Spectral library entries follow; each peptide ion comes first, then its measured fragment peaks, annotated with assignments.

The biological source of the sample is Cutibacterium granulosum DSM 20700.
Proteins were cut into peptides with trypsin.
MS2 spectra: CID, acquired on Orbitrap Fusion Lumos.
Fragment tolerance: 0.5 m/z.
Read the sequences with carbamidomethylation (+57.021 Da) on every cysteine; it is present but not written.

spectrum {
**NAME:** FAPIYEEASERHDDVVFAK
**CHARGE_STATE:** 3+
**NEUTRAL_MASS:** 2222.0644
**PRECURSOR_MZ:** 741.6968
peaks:
283.1: 3
311.1: 3
345.2: 8
411.3: 2
445.2: 3
508.3: 3
532.4: 3
539.0: 2
553.7: 2
563.4: 3 y5
627.6: 2
632.7: 3
642.7: 3
652.5: 2
654.4: 2
655.4: 3
660.3: 3 y6-H2O
669.4: 100 y17+++ or b17+++
685.7: 3
687.6: 3
692.7: 3
693.5: 2
696.3: 3
708.4: 3
711.7: 3
714.4: 2
722.2: 3
723.6: 3
724.5: 7
725.4: 3
726.3: 2
727.3: 3
728.4: 3
730.6: 3
732.9: 11
733.9: 2
749.5: 2
770.2: 3
789.6: 2
813.7: 3
816.7: 5
833.4: 3
884.4: 3
893.1: 5
898.2: 9 y15++
899.1: 7
921.4: 3
922.2: 5
930.5: 3 y8
946.4: 4
947.5: 3
954.7: 3 y16++
955.6: 3
956.3: 2
957.2: 6
958.2: 3
1003.3: 29 y17++ or b17++
1004.2: 13
1016.5: 2
1038.9: 2
1045.5: 2
1144.6: 3
1212.5: 2
1287.7: 2
}
Posterior probability: 99%

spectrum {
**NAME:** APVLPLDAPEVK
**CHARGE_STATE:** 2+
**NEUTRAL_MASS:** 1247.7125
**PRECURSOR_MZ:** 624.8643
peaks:
197.0: 3
244.1: 3
246.2: 6 y2
248.2: 3
250.2: 5 b3-H2O
268.1: 18 b3
310.2: 14
312.3: 3
341.1: 9
353.3: 21 a4
354.2: 4
359.2: 3
377.2: 5
381.2: 39 b4
382.3: 3 b4 13C
426.2: 11
427.1: 4
434.8: 9 y8++
454.2: 15 y4-H2O
461.2: 3
469.4: 21
470.3: 5
472.4: 6 y4
490.3: 5
514.3: 6
525.3: 3 y5-H2O
532.3: 7
543.4: 10 y5
567.3: 15
568.4: 16
569.5: 3
589.3: 6 y11++
591.3: 4 b6
605.2: 21
616.4: 7
643.5: 6
645.4: 5
658.5: 4 y6
680.5: 11
681.5: 19
682.5: 6
706.4: 6 b7
707.5: 3 b7 13C
718.4: 22
760.3: 5
777.5: 5 b8
779.5: 4
780.4: 3
789.5: 17
794.6: 17
795.6: 9
851.4: 3 y8-NH3
868.6: 100 y8
869.5: 41 y8 13C
920.6: 11
965.6: 3
981.6: 14 y9
982.6: 4 y9 13C
1002.9: 5
1003.7: 7 b10
1049.7: 10
1080.6: 7 y10
1081.6: 3 y10 13C
1103.7: 4
}
Posterior probability: 99%

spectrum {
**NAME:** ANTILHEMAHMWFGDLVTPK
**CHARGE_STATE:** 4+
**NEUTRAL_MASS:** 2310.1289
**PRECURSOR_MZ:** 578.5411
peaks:
169.0: 6 b2-NH3
186.1: 20 b2
225.0: 7
244.0: 7
279.2: 6 y5++
301.2: 8
320.0: 6
336.9: 7 y6++
345.2: 62 y3
346.2: 15
400.3: 7 b4
426.3: 21 y4-H2O
427.2: 8 y4-H2O 13C
444.3: 100 y4
445.3: 22 y4 13C
464.1: 14
518.7: 7
527.6: 8
550.6: 6
551.4: 7
552.1: 9
557.4: 19 y5
558.5: 13
561.1: 7
570.1: 48
596.2: 6
602.7: 6
608.4: 8
616.4: 8 b11-H2O++
617.5: 6
623.5: 9 b16+++
629.5: 7
638.3: 23 y16+++
650.6: 7
656.7: 10
672.5: 30 y6
673.5: 13 y6 13C
675.8: 11 y17+++
685.0: 8
703.6: 34
709.3: 32 y18+++ or b12-H2O++
710.0: 74
718.3: 9 b12++
729.5: 44 y7
730.5: 15 y7 13C
737.4: 6
741.6: 27
742.3: 19
747.7: 13 y19+++
774.5: 8
775.7: 9
776.5: 9
792.0: 11 b13++
812.0: 11
861.2: 11
868.8: 7
869.5: 27
870.1: 16
876.6: 30 y8
877.7: 44 b15++
878.6: 57
925.6: 6 b16-H2O++
934.7: 6 b16++
935.5: 14
}
Posterior probability: 99%

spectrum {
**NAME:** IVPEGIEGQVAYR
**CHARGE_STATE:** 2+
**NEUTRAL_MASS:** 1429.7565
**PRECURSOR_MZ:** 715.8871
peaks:
338.2: 3 y2
409.2: 2 y3
489.3: 2
508.2: 2
588.3: 2
609.2: 2
610.0: 100 y11++
610.9: 4
659.2: 1
693.4: 5 y6
694.5: 1 y6 13C
702.7: 1
706.9: 4 parent-H2O++
738.5: 2 b7
820.6: 4
821.6: 2
822.5: 4 y7
823.5: 2 y7 13C
935.5: 1
992.6: 4 y9
993.6: 1 y9 13C
1022.6: 1 b10
1023.5: 1
1093.7: 3 b11
1218.7: 6 y11
1219.6: 4 y11 13C
1256.7: 1 b12
}
Posterior probability: 99%